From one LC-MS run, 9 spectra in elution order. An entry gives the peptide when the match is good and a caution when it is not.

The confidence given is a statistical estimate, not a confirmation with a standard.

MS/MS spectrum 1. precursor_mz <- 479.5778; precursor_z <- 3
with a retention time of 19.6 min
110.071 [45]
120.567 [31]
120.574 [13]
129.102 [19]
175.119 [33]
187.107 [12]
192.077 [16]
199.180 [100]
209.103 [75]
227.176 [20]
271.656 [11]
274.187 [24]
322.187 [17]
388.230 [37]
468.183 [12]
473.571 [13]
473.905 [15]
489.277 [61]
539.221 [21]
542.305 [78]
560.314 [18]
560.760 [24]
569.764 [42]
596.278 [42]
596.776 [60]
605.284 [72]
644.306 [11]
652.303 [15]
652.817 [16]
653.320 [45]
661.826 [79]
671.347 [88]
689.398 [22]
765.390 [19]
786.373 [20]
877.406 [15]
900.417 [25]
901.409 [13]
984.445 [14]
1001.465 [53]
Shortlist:
#1 LLAHTN[Ammonia-loss]DEATNVR - 0.70
#2 anything else - 0.30
Interpreted peaks:
immonium H	110.071
y1	175.119
a2	199.180
internal AH	209.103
b2	227.176
y5-H2O++	271.656
y2	274.187
internal LAH	322.187
y3	388.230
precursor-H2O+++	473.571
precursor-NH3+++	473.905
y4	489.277
y5-H2O	542.305
y5	560.314
y11-H2O++	596.776
y6-H2O	671.347
y7-H2O	786.373
b8	877.406
y8	901.409
y9-H2O	984.445

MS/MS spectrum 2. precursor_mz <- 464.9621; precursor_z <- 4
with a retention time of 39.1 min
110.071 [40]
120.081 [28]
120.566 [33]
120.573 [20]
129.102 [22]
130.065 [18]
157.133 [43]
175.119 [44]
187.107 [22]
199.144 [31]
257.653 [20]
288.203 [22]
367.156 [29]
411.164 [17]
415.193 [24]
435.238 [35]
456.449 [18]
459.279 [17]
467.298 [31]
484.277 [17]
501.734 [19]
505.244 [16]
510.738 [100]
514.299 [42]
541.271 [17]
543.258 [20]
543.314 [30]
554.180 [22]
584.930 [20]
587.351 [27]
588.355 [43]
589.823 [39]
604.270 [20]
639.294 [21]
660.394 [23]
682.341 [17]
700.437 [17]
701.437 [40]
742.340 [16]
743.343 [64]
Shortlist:
#1 NDNAHWVPPVVGDQER + an aluminium ion in place of three protons (+23.958 Da) (site open) - 0.35
#2 anything else - 0.65
Interpreted peaks:
immonium H	110.071
y1	175.119
y3-NH3	415.193
y9-H2O++	501.734
y13+++	505.244
y9++	510.738
y14+++	543.258
y4-NH3	554.180

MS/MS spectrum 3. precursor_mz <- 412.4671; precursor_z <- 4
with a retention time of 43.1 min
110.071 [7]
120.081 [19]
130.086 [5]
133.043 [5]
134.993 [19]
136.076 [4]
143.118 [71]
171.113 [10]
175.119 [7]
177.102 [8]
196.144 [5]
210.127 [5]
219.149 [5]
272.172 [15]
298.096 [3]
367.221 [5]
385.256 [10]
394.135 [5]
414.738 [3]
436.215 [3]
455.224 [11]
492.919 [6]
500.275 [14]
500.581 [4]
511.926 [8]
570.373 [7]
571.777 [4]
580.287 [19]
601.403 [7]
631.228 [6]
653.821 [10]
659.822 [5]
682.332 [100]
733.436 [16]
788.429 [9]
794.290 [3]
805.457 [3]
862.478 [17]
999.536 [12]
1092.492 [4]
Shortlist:
#1 IGIGFC[Carbamidomethyl]HEYK[Carbamidomethyl]LPR - 0.90
Interpreted peaks:
immonium H	110.071
immonium F	120.081
immonium C(cam)	133.043
immonium Y	136.076
a2	143.118
b2	171.113
y1	175.119
y2	272.172
internal C[Carbamidomethyl]H	298.096
y5++	367.221
y3	385.256
y9+++	436.215
y10+++	455.224
y11+++	492.919
y7++	500.275
y12+++	511.926
y4	570.373
y8-NH3++	571.777
y8++	580.287
y9++	653.821
y10++	682.332
y5	733.436
y6	862.478
y7	999.536

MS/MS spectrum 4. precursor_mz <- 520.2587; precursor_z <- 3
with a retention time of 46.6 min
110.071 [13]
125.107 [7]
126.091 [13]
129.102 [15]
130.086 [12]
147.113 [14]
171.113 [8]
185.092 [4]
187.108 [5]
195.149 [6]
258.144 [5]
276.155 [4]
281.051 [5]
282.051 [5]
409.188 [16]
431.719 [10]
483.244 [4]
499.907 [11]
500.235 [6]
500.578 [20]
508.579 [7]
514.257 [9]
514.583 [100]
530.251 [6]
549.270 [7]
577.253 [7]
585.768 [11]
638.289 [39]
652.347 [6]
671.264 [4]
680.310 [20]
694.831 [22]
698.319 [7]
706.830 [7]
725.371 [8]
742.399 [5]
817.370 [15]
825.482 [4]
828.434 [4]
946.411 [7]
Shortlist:
#1 [Acetyl]-KLSELEHMC[Carbamidomethyl]LEK - 0.90
Interpreted peaks:
immonium H	110.071
y1-H2O	129.102
y1-NH3	130.086
y1	147.113
b1	171.113
y2-H2O	258.144
y2	276.155
y6++	409.188
b7-NH3++	431.719
b4-NH3	483.244
precursor-H2O+++	514.257
precursor-NH3+++	514.583
y8++	530.251
y4	549.270
b9-NH3++	577.253
b9++	585.768
y10++	638.289
y5	680.310
y11++	694.831
b11-NH3++	698.319
b11++	706.830
b6-NH3	725.371
b6	742.399
y6	817.370
y7	946.411

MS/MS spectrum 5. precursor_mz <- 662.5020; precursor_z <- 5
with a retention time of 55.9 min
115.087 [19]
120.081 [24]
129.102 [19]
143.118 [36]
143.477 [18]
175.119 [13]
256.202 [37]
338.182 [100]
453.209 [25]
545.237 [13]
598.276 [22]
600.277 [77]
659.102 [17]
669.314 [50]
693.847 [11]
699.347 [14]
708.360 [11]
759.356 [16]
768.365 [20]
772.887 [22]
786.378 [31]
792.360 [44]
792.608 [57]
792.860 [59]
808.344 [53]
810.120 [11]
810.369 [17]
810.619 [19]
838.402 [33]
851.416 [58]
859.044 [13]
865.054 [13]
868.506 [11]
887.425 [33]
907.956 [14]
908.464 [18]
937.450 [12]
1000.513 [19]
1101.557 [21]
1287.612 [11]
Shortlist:
#1 AADDRNETGRPAT[Phospho]PTMEADKTLTSVFDYR - 0.45
#2 AADDRNET[Phospho]GRPATPTMEADKTLTSVFDYR - 0.15
#3 anything else - 0.40
Same sequence; the site is what is uncertain.
Interpreted peaks for the leading candidate:
a2	115.087
immonium F	120.081
y1	175.119
y2	338.182
y3	453.209
b15+++	545.237
y4	600.277
precursor-NH3^5	659.102
b13-H3PO4++	669.314
y5	699.347
y12++	708.360
y6-H2O	768.365
y13++	772.887
y6	786.378
b15-H2O++	808.344
y14++	838.402
y7	887.425
y16++	937.450
y8	1000.513
y9	1101.557

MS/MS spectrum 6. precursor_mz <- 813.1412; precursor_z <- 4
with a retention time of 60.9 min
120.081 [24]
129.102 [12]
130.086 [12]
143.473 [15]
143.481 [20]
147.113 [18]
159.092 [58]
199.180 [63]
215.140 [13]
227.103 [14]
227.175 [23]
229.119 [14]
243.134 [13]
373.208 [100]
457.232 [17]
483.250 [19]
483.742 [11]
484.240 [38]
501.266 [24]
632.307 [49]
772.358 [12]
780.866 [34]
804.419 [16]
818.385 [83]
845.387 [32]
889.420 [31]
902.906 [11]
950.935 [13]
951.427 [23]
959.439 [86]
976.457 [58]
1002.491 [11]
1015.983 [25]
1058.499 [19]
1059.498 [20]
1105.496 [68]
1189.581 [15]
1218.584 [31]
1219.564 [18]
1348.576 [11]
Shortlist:
#1 IIDDLENKTM[Oxidation]ADNAELDIIESAWMQPEK picked at isotope +1 - 0.99
Interpreted peaks:
y1-H2O	129.102
y1-NH3	130.086
y1	147.113
immonium W	159.092
a2	199.180
internal LE-CO	215.140
internal PE	227.103
b2	227.175
internal ID	229.119
internal LE	243.134
y3	373.208
b4	457.232
y4-H2O	483.250
y4-NH3	484.240
y4	501.266
y5	632.307
b14-NH3++	772.358
b14++	780.866
y6	818.385
b15++	845.387
y7	889.420
b17-NH3++	950.935
b17++	959.439
y8	976.457
b18++	1015.983
y9	1105.496
b10	1189.581
y10	1218.584

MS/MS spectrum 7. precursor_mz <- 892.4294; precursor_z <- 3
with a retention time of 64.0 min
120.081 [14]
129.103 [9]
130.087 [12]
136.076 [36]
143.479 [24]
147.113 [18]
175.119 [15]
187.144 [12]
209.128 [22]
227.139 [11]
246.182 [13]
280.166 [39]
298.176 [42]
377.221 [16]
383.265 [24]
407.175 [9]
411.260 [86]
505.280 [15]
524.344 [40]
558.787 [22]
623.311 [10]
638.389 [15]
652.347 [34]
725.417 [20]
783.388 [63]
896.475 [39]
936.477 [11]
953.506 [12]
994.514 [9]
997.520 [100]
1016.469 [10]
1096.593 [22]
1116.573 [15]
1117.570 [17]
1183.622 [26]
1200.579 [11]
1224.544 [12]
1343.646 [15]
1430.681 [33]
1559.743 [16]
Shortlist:
#1 [Delta:H(2)C(2)]-LSALINSGGNYESC[Carbamidomethyl]SVTIMFQMVK - 0.90
Interpreted peaks:
immonium F	120.081
y1-H2O	129.103
y1-NH3	130.087
immonium Y	136.076
y1	147.113
b2-H2O	209.128
b2	227.139
y2	246.182
b3-H2O	280.166
b3	298.176
y3	377.221
a4	383.265
internal MFQ	407.175
b4	411.260
y4	505.280
b5	524.344
b6	638.389
y5	652.347
b7	725.417
y6	783.388
y7	896.475
b10-NH3	936.477
b10	953.506
y8	997.520
y9	1096.593
b11	1116.573
b11 iso1	1117.570
y10	1183.622
y11	1343.646
y12	1430.681
y13	1559.743

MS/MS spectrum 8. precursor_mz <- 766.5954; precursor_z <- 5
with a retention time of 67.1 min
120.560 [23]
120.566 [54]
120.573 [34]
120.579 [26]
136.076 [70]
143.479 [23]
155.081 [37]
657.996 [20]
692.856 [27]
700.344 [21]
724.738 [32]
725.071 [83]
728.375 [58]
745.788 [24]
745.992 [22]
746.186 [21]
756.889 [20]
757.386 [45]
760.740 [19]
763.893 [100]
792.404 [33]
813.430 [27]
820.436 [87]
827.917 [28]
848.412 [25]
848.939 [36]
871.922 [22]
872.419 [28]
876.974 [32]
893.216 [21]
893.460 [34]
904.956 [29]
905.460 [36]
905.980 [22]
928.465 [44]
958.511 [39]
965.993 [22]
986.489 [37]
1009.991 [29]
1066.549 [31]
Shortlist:
#1 AM[Oxidation]NGVTEK[Acetyl]DRPSVEEVIYLLAATELVHVDSDKNK - 0.25
#2 [Acetyl]-AM[Oxidation]NGVTEKDRPSVEEVIYLLAATELVHVDSDKNK - 0.10
#3 anything else - 0.65
Same sequence; the site is what is uncertain.
Interpreted peaks for the leading candidate:
immonium Y	136.076
b2-CH4SO	155.081
y12++	692.856
y13++	728.375
y14++	763.893
y15++	820.436
y16++	876.974
y17++	958.511

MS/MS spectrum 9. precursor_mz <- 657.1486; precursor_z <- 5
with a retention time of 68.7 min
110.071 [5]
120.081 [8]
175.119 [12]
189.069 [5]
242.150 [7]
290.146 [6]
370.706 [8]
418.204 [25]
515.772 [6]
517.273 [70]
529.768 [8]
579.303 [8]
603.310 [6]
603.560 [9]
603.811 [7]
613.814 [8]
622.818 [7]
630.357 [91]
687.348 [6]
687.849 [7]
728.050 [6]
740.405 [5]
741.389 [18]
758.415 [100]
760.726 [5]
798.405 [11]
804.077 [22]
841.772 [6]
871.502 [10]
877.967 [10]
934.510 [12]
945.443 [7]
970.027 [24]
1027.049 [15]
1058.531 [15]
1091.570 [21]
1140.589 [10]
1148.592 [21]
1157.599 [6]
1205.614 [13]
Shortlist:
#1 MGETVRPSSIVSFLLHIANENNLQIVQDR picked at isotope +1 - 0.99
Interpreted peaks:
immonium H	110.071
immonium F	120.081
y1	175.119
b2	189.069
internal LQ	242.150
y2	290.146
y6-H2O++	370.706
y3	418.204
y4	517.273
b10++	529.768
b11++	579.303
b12-H2O++	613.814
b12++	622.818
y5	630.357
b13-H2O++	687.348
b13-H2O++ iso1	687.849
b20+++	728.050
y6-H2O	740.405
y6-NH3	741.389
y6	758.415
b22+++	804.077
b23+++	841.772
y7	871.502
b16++	877.967
b17++	934.510
b9	945.443
b18++	970.027
b19++	1027.049
b10	1058.531
b20++	1091.570
b21++	1148.592
b11	1157.599
b22++	1205.614

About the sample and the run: Derived from Caenorhabditis elegans. Recorded for this sample: treatment: BS3 cross-linking; dose: 0.5 mM BS3; extract: in-gel trypsin digest of cross-linked bands. The protease used was trypsin. Instrument used: Orbitrap Ascend.